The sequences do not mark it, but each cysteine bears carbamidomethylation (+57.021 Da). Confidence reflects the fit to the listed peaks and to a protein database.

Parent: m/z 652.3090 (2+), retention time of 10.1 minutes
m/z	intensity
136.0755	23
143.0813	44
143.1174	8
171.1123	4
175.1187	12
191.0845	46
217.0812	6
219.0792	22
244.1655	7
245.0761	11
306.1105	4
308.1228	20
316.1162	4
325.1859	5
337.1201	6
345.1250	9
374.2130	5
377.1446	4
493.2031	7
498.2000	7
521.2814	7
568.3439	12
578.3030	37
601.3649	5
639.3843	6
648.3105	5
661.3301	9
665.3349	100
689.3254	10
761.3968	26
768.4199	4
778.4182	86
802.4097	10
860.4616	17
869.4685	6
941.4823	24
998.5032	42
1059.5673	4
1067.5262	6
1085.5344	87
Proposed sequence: SMSGYLSGFQAR
Estimated confidence: 0.99
Elemental formula: C56H86N16O18S | Backbone bonds with an ion: 9 of 11 | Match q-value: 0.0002 | Order taken from the database: S1-M2, Q10-A11
Explained peaks: 175.12 y1; 374.21 y3; 521.28 y4; 578.30 y5; 665.33 y6; 778.42 y7; 941.48 y8; 998.50 y9; 1085.53 y10; 219.08 b2; 306.11 b3; 648.31 y6-NH3; 761.40 y7-NH3; 1067.53 y10-H2O; 345.13 b4-H2O; 191.08 a2; 308.12 int SGY; 136.08 immonium Y

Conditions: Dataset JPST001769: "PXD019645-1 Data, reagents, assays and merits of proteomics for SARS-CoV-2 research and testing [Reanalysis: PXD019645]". Digestion protease: trypsin. Spectra from Orbitrap Fusion Lumos.